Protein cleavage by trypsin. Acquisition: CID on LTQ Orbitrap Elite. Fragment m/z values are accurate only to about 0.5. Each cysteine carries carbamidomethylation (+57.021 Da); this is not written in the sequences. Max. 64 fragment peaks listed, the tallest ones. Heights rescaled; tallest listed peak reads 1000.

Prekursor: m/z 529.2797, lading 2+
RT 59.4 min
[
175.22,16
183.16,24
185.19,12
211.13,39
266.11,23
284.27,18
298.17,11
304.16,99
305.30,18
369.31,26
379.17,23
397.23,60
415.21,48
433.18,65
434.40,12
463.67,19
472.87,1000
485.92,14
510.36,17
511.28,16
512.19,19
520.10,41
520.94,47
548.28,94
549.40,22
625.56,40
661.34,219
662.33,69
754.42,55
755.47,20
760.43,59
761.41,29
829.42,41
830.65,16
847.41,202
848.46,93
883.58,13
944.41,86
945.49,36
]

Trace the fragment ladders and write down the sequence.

The precursor's neutral mass is 1056.545 Da, given m/z 529.2797 and charge 2+.

Beginning at water plus a proton (19.018), read the y ions from the C-terminus:
y2 304.16: +285.14 = a gap consistent with E + R, or V + W
y3 433.18: +129.02 = E
y4 548.28: +115.10 = D
y5 661.34: +113.06 = L/I
y6 760.43: +99.09 = V
y7 847.41: +86.98 = S
y8 944.41: +97.00 = P
Between the last y ion and the whole peptide (MH+): 113.14 = L/I

b ladder (N-terminus first), start = proton (1.007):
b2 211.13: +210.12 = a gap consistent with L/I + P
b3 298.17: +87.04 = S
b4 397.23: +99.06 = V
b5 510.36: +113.13 = L/I
b7 754.42: +244.06 = a gap consistent with D + E, or F + P, or L/I + M, or M(+15.99) + P
From: last b ion; to: whole peptide (MH+ - H2O); difference: 285.12 = a gap consistent with E + R, or V + W

Together the steps give LPSVLDE[285.14 Da], with each open stretch written as its mass. L stands for leucine or isoleucine, which have the same mass.

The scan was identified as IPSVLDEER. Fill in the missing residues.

Gap 285.14 -> ER (285.144)
The peptide's calculated mass is 1056.545 Da.

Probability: 0.99
Ions assigned:
304.16,y2
433.18,y3
548.28,y4
661.34,y5
760.43,y6
847.41,y7
944.41,y8
472.87,y8^2
211.13,b2
298.17,b3
397.23,b4
510.36,b5
754.42,b7
829.42,y7-H2O
379.17,b4-H2O
183.16,a2
369.31,a4
549.40,y4 isotope
662.33,y5 isotope
755.47,b7 isotope
761.41,y6 isotope
848.46,y7 isotope
945.49,y8 isotope